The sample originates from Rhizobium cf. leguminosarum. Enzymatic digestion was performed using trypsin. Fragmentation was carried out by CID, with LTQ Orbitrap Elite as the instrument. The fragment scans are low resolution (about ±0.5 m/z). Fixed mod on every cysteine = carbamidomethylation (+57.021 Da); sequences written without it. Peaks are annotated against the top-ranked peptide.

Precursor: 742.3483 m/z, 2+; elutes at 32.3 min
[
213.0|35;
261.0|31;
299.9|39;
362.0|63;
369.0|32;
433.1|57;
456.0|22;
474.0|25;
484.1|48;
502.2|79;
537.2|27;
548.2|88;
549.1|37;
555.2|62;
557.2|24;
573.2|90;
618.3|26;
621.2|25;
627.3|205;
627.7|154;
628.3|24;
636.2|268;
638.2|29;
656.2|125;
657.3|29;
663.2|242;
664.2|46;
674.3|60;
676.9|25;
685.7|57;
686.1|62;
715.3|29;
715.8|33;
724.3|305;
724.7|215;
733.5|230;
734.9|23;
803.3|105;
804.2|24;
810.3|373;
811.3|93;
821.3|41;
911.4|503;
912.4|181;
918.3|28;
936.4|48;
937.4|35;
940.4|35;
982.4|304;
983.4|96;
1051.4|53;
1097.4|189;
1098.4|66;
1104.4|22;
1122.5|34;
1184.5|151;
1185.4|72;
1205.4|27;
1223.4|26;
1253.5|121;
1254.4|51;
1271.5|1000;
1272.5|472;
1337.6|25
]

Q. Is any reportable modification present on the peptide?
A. No, none.

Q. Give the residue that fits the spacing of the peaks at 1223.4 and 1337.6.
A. The peaks are 114.2 apart, matching asparagine (N) with residue mass 114.0.

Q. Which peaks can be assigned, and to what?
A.
  261.0 y2
  362.0 y3
  433.1 y4
  548.2 y5
  663.2 y6
  810.3 y7
  911.4 y8
  982.4 y9
  1097.4 y10
  1184.5 y11
  1271.5 y12
  636.2 y12 2+
  685.7 y13 2+
  213.0 b2
  502.2 b5
  573.2 b6
  674.3 b7
  821.3 b8
  936.4 b9
  1051.4 b10
  1122.5 b11
  1223.4 b12
  1337.6 b13
  1253.5 y12-H2O
  627.3 y12-H2O 2+
  484.1 b5-H2O
  555.2 b6-H2O
  656.2 b7-H2O
  803.3 b8-H2O
  918.3 b9-H2O
  1104.4 b11-H2O
  1205.4 b12-H2O
  733.5 parent-H2O 2+
  657.3 b7-H2O isotope
  664.2 y6 isotope
  804.2 b8-H2O isotope
  811.3 y7 isotope
  912.4 y8 isotope
  937.4 b9 isotope
  983.4 y9 isotope
  1098.4 y10 isotope
  1185.4 y11 isotope
  1272.5 y12 isotope

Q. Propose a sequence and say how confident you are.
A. IVSSDATFDDATNK (99%)

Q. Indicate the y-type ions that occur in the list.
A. y2, y3, y4, y5, y6, y7, y8, y9, y10, y11, y12 and y13.

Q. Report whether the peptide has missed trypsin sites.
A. No, none.

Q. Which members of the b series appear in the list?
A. b2, b5, b6, b7, b8, b9, b10, b11, b12 and b13.